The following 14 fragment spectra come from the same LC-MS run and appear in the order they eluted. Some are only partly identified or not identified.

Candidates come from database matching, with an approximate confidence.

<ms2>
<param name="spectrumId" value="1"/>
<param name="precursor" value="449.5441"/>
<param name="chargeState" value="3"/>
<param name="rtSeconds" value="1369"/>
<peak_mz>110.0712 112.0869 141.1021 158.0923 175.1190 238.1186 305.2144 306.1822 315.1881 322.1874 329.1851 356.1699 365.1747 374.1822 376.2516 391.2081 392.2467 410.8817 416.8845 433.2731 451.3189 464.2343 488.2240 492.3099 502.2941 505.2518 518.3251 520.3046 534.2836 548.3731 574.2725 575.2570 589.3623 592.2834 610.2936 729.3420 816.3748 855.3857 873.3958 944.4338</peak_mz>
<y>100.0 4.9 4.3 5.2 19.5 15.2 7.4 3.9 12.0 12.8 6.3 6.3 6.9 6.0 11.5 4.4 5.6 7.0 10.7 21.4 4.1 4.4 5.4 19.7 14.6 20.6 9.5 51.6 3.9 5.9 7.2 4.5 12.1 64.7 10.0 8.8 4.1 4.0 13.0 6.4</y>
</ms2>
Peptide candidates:
1. [TMTpro]-AGSHSNS[Phospho]FR - 99%
Bond coverage: 6 of 8; Order taken from the database: S5-S7
Matched peaks:
* 110.0712 = imm(H)
* 592.2834 = y5-98
* 520.3046 = b3
* 433.2731 = b2
* 505.2518 = y4-98
* 492.3099 = a3
* 175.1190 = y1
* 502.2941 = b3-18
* 873.3958 = y8-98
* 322.1874 = y2
* 376.2516 = b1
* 416.8845 = prec-98^3
* 729.3420 = y6-98
* 305.2144 = whole tag
* 365.1747 = y6-98^2
* 329.1851 = b4^2
* 158.0923 = y1-17
* 112.0869 = imm(R-17)
* 464.2343 = b7-98^2
* 391.2081 = y3-98
* 816.3748 = y7-98

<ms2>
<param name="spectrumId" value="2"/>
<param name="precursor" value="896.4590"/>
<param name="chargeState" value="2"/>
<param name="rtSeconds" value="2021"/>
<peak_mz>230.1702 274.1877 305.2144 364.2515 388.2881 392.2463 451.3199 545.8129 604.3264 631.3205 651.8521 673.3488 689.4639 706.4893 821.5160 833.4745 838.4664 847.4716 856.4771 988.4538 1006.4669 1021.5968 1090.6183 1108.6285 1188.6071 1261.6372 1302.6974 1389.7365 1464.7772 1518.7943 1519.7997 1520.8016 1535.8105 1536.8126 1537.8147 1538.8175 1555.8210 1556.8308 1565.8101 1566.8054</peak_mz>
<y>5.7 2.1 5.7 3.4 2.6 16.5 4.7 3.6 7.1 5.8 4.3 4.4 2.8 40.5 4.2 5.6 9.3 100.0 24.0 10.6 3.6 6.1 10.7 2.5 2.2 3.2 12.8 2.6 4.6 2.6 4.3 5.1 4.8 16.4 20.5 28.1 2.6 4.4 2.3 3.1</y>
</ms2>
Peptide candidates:
1. [TMTpro]-SPDS[Phospho]AEDVRK[TMTpro] - 99%
Bond coverage: 6 of 9; Order taken from the database: P2-D3, A5-E6, V8-R9
Matched peaks:
* 847.4716 = prec-98^2
* 706.4893 = y3
* 392.2463 = b1
* 1302.6974 = y9-98
* 1090.6183 = y7-98
* 988.4538 = b7-98
* 604.3264 = b3
* 1021.5968 = y6
* 305.2144 = whole tag
* 451.3199 = y1
* 673.3488 = b4-98
* 651.8521 = y9-98^2
* 821.5160 = y4
* 545.8129 = y7-98^2
* 364.2515 = a1
* 689.4639 = y3-17

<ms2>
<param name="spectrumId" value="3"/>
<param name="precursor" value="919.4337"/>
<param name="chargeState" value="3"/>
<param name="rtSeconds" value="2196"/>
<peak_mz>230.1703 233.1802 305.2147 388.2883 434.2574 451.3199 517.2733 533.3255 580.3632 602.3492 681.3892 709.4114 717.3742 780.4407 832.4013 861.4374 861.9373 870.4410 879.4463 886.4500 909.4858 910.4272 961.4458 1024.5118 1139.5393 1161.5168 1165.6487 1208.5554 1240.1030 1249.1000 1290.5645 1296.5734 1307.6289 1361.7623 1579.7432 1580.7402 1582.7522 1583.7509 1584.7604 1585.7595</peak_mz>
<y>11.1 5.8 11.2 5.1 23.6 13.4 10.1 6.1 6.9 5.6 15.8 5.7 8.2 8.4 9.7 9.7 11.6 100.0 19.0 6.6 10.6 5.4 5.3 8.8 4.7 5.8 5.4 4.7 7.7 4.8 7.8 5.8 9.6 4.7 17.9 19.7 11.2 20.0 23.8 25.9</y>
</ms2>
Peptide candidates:
1. [TMTpro]-EMSGSNETSS[Phospho]PVSEK[TMTpro]PSASR as its M+1 isotope - 55%
2. [TMTpro]-EMSGSNETS[Phospho]SPVSEK[TMTpro]PSASR as its M+1 isotope - 10%
3. [TMTpro]-EMSGSNET[Phospho]SSPVSEK[TMTpro]PSASR as its M+1 isotope - 10%
The doubt is over which residue is modified.
Matched peaks (best match):
* 434.2574 = b1
* 681.3892 = y10^2
* 305.2147 = whole tag
* 517.2733 = y5
* 886.4500 = prec-98^3
* 1296.5734 = b10-98
* 910.4272 = b6
* 1165.6487 = y8
* 1361.7623 = y10

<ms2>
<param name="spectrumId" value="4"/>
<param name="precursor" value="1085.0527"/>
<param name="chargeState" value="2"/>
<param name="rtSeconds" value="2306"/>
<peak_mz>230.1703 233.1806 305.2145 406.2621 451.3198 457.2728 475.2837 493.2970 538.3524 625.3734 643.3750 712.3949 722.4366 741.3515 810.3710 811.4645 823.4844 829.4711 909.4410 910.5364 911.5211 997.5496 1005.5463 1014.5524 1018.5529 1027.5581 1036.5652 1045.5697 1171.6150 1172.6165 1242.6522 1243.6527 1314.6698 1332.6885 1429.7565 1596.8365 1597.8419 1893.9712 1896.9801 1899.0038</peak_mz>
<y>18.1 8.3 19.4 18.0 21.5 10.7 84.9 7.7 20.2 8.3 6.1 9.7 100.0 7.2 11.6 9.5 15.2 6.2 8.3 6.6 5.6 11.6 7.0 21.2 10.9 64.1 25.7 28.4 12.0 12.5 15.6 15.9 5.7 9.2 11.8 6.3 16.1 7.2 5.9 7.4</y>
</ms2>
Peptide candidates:
1. [TMTpro]-TS[Phospho]PASVASSSSTPSSK[TMTpro] - 99%
Bond coverage: 10 of 15; Order taken from the database: P3-A4, S5-V6, P13-S14
Matched peaks:
* 722.4366 = y4
* 475.2837 = b2-98
* 451.3198 = y1
* 538.3524 = y2
* 305.2145 = whole tag
* 406.2621 = b1
* 1243.6527 = y10 isotope
* 1242.6522 = y10
* 823.4844 = y5
* 1172.6165 = y9 isotope
* 1171.6150 = y9
* 997.5496 = y7
* 810.3710 = b5-18
* 909.4410 = b6-18
* 741.3515 = b4
* 1596.8365 = y14
* 829.4711 = b6-98
* 643.3750 = b4-98

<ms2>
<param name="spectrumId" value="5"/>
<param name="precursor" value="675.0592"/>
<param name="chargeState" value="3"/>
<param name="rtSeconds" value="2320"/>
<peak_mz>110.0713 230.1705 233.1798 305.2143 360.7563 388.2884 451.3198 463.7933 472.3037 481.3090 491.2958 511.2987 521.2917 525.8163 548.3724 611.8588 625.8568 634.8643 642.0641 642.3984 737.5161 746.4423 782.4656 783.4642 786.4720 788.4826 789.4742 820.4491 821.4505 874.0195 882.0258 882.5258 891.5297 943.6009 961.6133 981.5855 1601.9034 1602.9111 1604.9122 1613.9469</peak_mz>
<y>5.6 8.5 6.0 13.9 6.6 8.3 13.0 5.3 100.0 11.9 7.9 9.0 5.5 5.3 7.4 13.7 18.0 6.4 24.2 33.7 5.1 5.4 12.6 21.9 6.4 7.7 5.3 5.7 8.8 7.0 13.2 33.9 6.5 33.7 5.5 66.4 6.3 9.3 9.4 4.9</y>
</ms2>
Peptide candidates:
1. [TMTpro]-K[TMTpro]EDPGS[Phospho]LRK[TMTpro] as its M+1 isotope - 95%
Bond coverage: 4 of 8; Order taken from the database: E2-D3, P4-S6, L7-R8
Matched peaks:
* 472.3037 = y6-98^2
* 981.5855 = b3
* 642.3984 = prec-98^3 isotope
* 943.6009 = y6-98
* 642.0641 = prec-98^3
* 305.2143 = whole tag
* 451.3198 = y1
* 491.2958 = b3^2
* 360.7563 = y3^2
* 521.2917 = y6^2
* 737.5161 = b1

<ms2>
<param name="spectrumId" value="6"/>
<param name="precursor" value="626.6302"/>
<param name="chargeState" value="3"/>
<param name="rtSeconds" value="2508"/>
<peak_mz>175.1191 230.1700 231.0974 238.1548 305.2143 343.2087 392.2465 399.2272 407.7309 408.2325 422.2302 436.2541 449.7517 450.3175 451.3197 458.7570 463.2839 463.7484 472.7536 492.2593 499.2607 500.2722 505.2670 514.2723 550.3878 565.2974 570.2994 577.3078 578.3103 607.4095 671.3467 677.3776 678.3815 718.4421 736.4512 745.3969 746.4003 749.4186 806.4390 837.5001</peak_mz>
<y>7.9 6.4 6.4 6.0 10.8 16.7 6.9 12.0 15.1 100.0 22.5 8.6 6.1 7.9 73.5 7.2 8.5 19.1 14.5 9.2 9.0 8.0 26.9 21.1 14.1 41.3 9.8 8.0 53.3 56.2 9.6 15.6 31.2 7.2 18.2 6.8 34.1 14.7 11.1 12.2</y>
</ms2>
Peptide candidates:
1. [TMTpro]-MELAGSNTTASS[Phospho]PAR as its M+1 isotope - 80%
2. [TMTpro]-MELAGSNTTAS[Phospho]SPAR as its M+1 isotope - 15%
The doubt is over which residue is modified.
Matched peaks (best match):
* 565.2974 = b2
* 678.3815 = b3
* 343.2087 = y3
* 749.4186 = b4
* 806.4390 = b5
* 305.2143 = whole tag
* 570.2994 = y6-98
* 671.3467 = y7-98
* 499.2607 = y5-98
* 436.2541 = b1
* 175.1191 = y1

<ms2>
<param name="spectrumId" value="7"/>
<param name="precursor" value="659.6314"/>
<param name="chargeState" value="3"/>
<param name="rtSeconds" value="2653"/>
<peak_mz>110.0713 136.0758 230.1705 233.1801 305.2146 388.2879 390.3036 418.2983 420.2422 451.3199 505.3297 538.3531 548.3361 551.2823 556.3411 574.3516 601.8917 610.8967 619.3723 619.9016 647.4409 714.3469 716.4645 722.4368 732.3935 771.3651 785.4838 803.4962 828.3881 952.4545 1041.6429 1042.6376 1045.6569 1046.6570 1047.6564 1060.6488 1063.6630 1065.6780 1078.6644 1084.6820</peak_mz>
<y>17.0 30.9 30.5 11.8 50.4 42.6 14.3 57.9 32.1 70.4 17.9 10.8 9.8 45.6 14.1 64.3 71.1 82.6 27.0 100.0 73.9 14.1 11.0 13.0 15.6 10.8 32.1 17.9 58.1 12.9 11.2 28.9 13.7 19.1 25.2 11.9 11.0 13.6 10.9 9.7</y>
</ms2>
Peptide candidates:
1. [TMTpro]-DMYGGVDS[Phospho]DK[TMTpro]DS - 95%
Bond coverage: 5 of 11; Order taken from the database: V6-S12
Matched peaks:
* 828.3881 = b5
* 305.2146 = whole tag
* 551.2823 = b2
* 420.2422 = b1
* 136.0758 = imm(Y)
* 714.3469 = b3
* 952.4545 = y6-98
* 771.3651 = b4

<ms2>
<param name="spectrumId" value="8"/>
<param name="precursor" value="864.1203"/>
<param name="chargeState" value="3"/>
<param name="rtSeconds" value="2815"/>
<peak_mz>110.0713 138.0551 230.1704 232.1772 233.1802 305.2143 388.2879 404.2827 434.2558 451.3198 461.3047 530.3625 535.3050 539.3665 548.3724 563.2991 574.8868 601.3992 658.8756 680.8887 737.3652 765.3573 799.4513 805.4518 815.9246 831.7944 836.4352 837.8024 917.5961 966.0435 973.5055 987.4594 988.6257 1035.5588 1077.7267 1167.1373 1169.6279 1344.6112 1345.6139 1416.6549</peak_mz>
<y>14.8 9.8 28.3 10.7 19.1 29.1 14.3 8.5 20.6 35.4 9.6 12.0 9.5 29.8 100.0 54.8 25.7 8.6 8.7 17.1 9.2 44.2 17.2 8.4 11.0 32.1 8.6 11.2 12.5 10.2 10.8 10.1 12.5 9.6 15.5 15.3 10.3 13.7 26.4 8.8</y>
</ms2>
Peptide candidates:
1. [TMTpro]-EEPS[Phospho]EEEIDAPK[TMTpro]PK[TMTpro] - 99%
Bond coverage: 6 of 13; Order taken from the database: P3-D9, P11-K12
Matched peaks:
* 548.3724 = y2
* 563.2991 = b2
* 451.3198 = y1
* 539.3665 = y4^2
* 305.2143 = whole tag
* 574.8868 = y5^2
* 434.2558 = b1
* 1077.7267 = y4
* 1344.6112 = b9-98
* 530.3625 = y2-18
* 987.4594 = b6-98
* 535.3050 = a2
* 601.3992 = int APK[TMTpro]

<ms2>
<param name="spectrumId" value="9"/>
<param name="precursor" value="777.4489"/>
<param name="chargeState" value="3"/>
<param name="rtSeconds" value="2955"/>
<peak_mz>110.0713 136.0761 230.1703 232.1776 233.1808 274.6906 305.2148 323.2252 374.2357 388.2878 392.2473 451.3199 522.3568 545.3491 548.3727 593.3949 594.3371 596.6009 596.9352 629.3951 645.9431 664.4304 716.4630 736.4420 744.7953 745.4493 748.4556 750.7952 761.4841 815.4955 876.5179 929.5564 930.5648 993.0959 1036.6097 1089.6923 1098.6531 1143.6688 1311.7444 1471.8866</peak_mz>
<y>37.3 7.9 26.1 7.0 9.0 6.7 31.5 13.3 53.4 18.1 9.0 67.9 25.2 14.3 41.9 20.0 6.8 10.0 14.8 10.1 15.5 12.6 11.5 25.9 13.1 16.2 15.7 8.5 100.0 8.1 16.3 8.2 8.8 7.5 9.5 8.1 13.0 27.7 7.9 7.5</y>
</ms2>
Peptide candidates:
1. [TMTpro]-S[Phospho]PSVK[TMTpro]PAVDPAAAK[TMTpro] - 60%
2. [TMTpro]-SPS[Phospho]VK[TMTpro]PAVDPAAAK[TMTpro] - 40%
The doubt is over which residue is modified.
Matched peaks (best match):
* 761.4841 = y5
* 451.3199 = y1
* 305.2148 = whole tag
* 1143.6688 = y9
* 736.4420 = b9-98^2
* 522.3568 = y2
* 593.3949 = y3
* 876.5179 = y6
* 545.3491 = b5-98^2
* 744.7953 = prec-98^3
* 664.4304 = y4
* 716.4630 = int PSVK[TMTpro]
* 629.3951 = b7-98^2
* 1089.6923 = b5-98
* 1471.8866 = b9-98
* 594.3371 = b5^2

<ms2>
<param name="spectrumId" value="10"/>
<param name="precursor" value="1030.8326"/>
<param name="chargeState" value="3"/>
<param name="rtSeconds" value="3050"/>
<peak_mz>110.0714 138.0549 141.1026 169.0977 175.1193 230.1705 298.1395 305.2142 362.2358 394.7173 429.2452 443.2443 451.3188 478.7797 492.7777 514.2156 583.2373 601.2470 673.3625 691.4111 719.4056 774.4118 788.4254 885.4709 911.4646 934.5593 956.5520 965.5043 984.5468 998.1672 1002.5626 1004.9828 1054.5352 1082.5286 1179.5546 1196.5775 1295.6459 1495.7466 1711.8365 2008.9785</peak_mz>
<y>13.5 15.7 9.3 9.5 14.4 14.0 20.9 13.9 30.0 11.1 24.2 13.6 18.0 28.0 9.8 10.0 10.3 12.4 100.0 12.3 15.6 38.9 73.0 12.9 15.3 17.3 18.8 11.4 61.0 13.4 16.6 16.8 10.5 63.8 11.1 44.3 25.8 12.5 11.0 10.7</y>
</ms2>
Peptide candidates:
1. [TMTpro]-GPPYS[Phospho]PVPAESESLVNGNHTPQTATR - 99%
Bond coverage: 10 of 25; Order taken from the database: P2-Y4, S5-V7, P8-E10, S11-L14, N16-N18, P21-T25
Matched peaks:
* 673.3625 = y6
* 788.4254 = b5-98
* 1082.5286 = b7
* 984.5468 = b7-98
* 1196.5775 = y11
* 774.4118 = y7
* 362.2358 = b1
* 1295.6459 = y12
* 298.1395 = int PAE
* 1004.9828 = y19^2
* 719.4056 = b4
* 911.4646 = y8
* 175.1193 = y1
* 305.2142 = whole tag
* 110.0714 = imm(H)
* 998.1672 = prec-98^3
* 601.2470 = int PAESES
* 691.4111 = a4
* 1711.8365 = y16
* 1054.5352 = a7
* 514.2156 = int PAESE
* 169.0977 = int PA
* 141.1026 = int PA-28

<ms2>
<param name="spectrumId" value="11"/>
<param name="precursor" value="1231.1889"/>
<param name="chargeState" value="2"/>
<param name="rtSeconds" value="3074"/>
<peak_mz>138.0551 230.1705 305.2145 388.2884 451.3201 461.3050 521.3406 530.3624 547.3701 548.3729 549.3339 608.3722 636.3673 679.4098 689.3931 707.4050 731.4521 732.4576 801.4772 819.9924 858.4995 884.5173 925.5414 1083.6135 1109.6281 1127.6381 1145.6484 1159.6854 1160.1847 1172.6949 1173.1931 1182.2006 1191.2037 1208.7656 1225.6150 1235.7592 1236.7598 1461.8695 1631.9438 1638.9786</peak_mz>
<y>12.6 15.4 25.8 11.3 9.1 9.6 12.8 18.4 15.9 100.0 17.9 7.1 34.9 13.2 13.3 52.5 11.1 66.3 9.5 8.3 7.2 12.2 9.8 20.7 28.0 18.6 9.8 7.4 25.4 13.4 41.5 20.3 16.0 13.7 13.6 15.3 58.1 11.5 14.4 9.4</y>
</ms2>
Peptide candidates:
1. [TMTpro]-PFSAPK[TMTpro]PQTS[Phospho]PSPK[TMTpro] - 98%
Bond coverage: 8 of 13; Order taken from the database: P1-F2, P5-K6, P7-Q8, T9-S10, P11-S12
Matched peaks:
* 548.3729 = y2
* 732.4576 = y4
* 1236.7598 = b6
* 707.4050 = b4
* 636.3673 = b3
* 305.2145 = whole tag
* 1182.2006 = prec-98^2
* 1127.6381 = y8-98
* 530.3624 = y2-18
* 549.3339 = b2
* 1631.9438 = b10-98
* 1208.7656 = a6
* 1225.6150 = y8
* 689.3931 = b4-18
* 679.4098 = a4
* 521.3406 = a2
* 1461.8695 = b8
* 801.4772 = y5-98
* 451.3201 = y1
* 608.3722 = a3

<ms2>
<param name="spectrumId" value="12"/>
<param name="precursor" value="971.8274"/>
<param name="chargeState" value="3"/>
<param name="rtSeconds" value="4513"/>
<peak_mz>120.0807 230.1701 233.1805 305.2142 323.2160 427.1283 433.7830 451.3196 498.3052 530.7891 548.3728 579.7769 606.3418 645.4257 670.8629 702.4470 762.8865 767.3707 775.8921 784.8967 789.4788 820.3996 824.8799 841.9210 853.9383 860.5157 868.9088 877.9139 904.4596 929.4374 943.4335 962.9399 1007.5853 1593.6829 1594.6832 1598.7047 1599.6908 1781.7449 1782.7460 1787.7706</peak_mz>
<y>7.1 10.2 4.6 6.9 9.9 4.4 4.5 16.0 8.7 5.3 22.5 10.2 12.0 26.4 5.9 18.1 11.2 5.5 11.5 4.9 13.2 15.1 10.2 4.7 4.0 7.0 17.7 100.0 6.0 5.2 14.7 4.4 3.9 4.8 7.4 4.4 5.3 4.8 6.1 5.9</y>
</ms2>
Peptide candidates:
1. [TMTpro]-SSRS[Phospho]QLDLFDDVGTFASGPPK[TMTpro] as its M+1 isotope - 40%
2. [TMTpro]-SS[Phospho]RSQLDLFDDVGTFASGPPK[TMTpro] as its M+1 isotope - 30%
3. [TMTpro]-S[Phospho]SRSQLDLFDDVGTFASGPPK[TMTpro] as its M+1 isotope - 25%
The doubt is over which residue is modified.
Matched peaks (best match):
* 645.4257 = y3
* 548.3728 = y2
* 702.4470 = y4
* 451.3196 = y1
* 789.4788 = y5
* 775.8921 = b11-98^2
* 579.7769 = b7^2
* 824.8799 = b11^2
* 323.2160 = y3^2
* 120.0807 = imm(F)
* 860.5157 = y6
* 305.2142 = whole tag
* 904.4596 = b14-98^2
* 767.3707 = b10^2
* 530.7891 = b7-98^2
* 853.9383 = b13-98^2
* 1007.5853 = y7

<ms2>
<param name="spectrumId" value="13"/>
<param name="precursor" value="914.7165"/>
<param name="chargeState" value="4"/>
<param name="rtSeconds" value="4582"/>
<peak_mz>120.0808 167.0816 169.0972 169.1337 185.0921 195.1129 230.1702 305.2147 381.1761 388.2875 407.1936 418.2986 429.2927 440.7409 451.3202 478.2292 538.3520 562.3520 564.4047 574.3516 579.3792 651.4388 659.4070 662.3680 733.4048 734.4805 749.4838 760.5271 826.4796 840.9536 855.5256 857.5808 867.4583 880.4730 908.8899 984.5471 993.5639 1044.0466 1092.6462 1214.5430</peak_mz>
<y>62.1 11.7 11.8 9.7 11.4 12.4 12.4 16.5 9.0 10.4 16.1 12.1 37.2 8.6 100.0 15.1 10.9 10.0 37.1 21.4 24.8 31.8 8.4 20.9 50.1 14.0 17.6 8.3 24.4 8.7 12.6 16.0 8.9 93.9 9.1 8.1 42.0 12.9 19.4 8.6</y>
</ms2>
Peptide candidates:
1. [TMTpro]-LEDAFIVIS[Phospho]DSDGEEPK[TMTpro]EEN[Deamidated]GLQK[TMTpro] - 80%
2. [TMTpro]-LEDAFIVIS[Phospho]DSDGEEPK[TMTpro]EENGLQK[TMTpro] as its M+1 isotope - 5%
Either deamidation, or the instrument picked a heavier isotope.
Matched peaks (best match):
* 451.3202 = y1
* 880.4730 = b5
* 120.0808 = imm(F)
* 733.4048 = b4
* 993.5639 = b6
* 579.3792 = y2
* 826.4796 = y9^2
* 662.3680 = b3
* 749.4838 = y4
* 305.2147 = whole tag
* 418.2986 = b1
* 562.3520 = y2-17
* 659.4070 = int EPK[TMTpro]

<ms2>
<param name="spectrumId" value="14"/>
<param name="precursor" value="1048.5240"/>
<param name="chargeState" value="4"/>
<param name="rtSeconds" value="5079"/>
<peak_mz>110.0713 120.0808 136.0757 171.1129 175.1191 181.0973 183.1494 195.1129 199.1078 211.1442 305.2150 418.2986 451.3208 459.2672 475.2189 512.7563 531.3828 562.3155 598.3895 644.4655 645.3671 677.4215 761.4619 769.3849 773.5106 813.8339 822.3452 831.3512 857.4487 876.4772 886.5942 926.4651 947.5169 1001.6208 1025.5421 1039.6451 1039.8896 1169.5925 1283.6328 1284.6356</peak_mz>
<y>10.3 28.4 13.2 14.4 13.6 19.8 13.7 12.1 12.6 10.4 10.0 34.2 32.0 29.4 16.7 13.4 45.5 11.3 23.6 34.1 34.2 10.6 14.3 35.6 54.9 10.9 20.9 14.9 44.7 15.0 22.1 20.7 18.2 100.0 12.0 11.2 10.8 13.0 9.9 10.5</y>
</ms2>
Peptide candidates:
1. [TMTpro]-LILELDPTFEPIPTHM[Oxidation]NALGSQANGSVS[Phospho]PDSVGGGLR as its M+1 isotope - 90%
Bond coverage: 10 of 36; Order taken from the database: P7-S28, P29-D30, S31-V32, G33-L36
Matched peaks:
* 1001.6208 = b6
* 773.5106 = b4
* 531.3828 = b2
* 857.4487 = y9
* 418.2986 = b1
* 645.3671 = y7
* 644.4655 = b3
* 459.2672 = y5
* 120.0808 = imm(F)
* 886.5942 = b5
* 926.4651 = y10-98
* 181.0973 = int PT-18
* 475.2189 = int PTFE
* 171.1129 = int LG
* 183.1494 = int PI-28
* 175.1191 = y1
* 1169.5925 = y13-98
* 199.1078 = int PT
* 1025.5421 = y11-98
* 1284.6356 = y14-98 isotope
* 211.1442 = int PI
* 110.0713 = imm(H)
* 305.2150 = whole tag
* 1283.6328 = y14-98

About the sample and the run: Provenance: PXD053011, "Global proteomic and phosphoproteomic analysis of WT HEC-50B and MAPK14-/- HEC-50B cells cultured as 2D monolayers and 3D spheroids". Sample: Homo sapiens. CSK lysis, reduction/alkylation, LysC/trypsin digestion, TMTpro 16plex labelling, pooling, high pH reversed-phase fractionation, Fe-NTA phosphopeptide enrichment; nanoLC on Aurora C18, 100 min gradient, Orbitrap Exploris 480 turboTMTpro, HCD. The digestion used trypsin. Acquisition: HCD on Orbitrap Exploris 480.